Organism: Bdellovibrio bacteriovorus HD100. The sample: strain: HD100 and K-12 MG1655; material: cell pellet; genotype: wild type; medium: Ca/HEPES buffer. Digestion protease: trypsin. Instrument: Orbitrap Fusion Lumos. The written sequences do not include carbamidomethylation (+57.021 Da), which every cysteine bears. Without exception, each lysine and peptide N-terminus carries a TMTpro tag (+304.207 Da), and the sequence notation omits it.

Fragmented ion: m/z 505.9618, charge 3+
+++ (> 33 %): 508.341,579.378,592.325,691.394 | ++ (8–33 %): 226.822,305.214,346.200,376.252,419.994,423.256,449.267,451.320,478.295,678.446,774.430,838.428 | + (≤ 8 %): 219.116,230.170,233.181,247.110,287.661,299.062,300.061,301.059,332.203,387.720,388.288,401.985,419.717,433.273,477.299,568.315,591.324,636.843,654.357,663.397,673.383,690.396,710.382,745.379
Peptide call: ATDVM[+15.9949]VAGK
Confidence: 0.99
Modified residues: oxidation on M5
Molecular formula: C53[13C]14H116N12[15N]4O20S
Calculated monoisotopic mass: 1514.8624 Da
Explained intensity: 73%
Bonds covered: 8 of 8
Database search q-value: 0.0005
Species: Bdellovibrio bacteriovorus
Observed mass: 1514.864 Da
Peak labels: b3 = 592.325; b4 = 691.394; y2 = 508.341; y3 = 579.378; b5 = 838.428; y1 = 451.320; y4 = 678.446; whole tag = 305.214; b1 = 376.252; b5-CH4SO = 774.430; b2 = 477.299; a4 = 663.397; int VM[+15.9949]-CO = 219.116; b4-H2O = 673.383; int VM[+15.9949] = 247.110